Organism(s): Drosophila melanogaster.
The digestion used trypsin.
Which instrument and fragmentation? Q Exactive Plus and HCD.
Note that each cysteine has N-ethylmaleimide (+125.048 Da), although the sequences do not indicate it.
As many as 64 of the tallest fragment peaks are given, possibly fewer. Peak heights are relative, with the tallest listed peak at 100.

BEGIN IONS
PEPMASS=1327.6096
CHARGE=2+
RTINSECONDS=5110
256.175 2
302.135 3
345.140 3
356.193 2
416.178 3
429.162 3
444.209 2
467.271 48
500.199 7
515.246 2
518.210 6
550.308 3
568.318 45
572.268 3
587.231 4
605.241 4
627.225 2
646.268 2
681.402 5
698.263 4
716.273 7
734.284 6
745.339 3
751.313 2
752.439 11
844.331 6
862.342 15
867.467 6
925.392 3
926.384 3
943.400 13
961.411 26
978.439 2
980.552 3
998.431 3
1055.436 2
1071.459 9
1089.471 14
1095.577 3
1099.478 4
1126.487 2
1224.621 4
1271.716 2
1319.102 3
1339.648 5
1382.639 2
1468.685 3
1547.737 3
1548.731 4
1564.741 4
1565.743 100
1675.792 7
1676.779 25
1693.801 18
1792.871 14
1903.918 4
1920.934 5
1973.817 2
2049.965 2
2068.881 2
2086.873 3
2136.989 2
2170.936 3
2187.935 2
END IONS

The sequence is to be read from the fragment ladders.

The precursor at m/z 1327.6096 with charge 2+ has a neutral mass of 2653.205 Da.

Start at 19.018 (water plus a proton) and follow the y series from the C-terminus:
y? 256.175: +237.157 = residues not identified by this step
y? 467.271: +211.096 = possibly N + P
y? 568.318: +101.047 = T
y? 681.402: +113.084 = L/I
y? 752.439: +71.037 = A
y? 867.467: +115.028 = D
y? 980.552: +113.085 = L/I
y? 1095.577: +115.025 = D
y? 1224.621: +129.044 = E
y? 1339.648: +115.027 = D
y? 1468.685: +129.037 = E
y? 1565.743: +97.058 = P
y? 1693.801: +128.058 = Q
y? 1792.871: +99.070 = V
y? 1920.934: +128.063 = Q
y? 2049.965: +129.031 = E
y? 2136.989: +87.024 = S
Remainder from the last y ion to MH+: 517.22 = residues not identified by this step

b-ion series, N-terminus onward, starting at 1.007 (a proton):
b? 518.210: +517.203 = residues not identified by this step
b? 605.241: +87.031 = S
b? 734.284: +129.043 = E
b? 862.342: +128.058 = Q
b? 961.411: +99.069 = V
b? 1089.471: +128.060 = Q
b? 1973.817: +884.346 = residues not identified by this step
b? 2187.935: +214.118 = possibly L/I + T

From these steps alone: <517.203>SEQVQPEDEDLDALT<211.096><237.157>. Any L could be I.

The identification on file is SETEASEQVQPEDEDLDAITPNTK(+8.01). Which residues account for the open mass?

517.203 = SETEA (calculated 517.202)
211.096 = PN (calculated 211.096)
237.157 = TK(+8.01) (calculated 237.157)
The whole peptide comes to 2653.197 Da, against 2653.205 measured.

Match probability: 99%
Ions assigned: y2 (256.175), y4 (467.271), y5 (568.318), y6 (681.402), y7 (752.439), y8 (867.467), y9 (980.552), y10 (1095.577), y11 (1224.621), y12 (1339.648), y13 (1468.685), y14 (1565.743), y15 (1693.801), y16 (1792.871), y17 (1920.934), y18 (2049.965), y19 (2136.989), b5 (518.210), b6 (605.241), b7 (734.284), b8 (862.342), b9 (961.411), b10 (1089.471), b18 (1973.817), b20 (2187.935), y5-H2O (550.308), y14-H2O (1547.737), y15-H2O (1675.792), y15-NH3 (1676.779), y17-NH3 (1903.918), b4-H2O (429.162), b5-H2O (500.199), b6-H2O (587.231), b7-H2O (716.273), b8-H2O (844.331), b9-H2O (943.400), b10-H2O (1071.459), b19-H2O (2068.881), prec-NH3(2+) (1319.102), internal TEA (302.135), internal SEQ (345.140), internal QVQ (356.193), internal ASEQ (416.178), internal SEQV (444.209), y14-H2O iso1 (1548.731)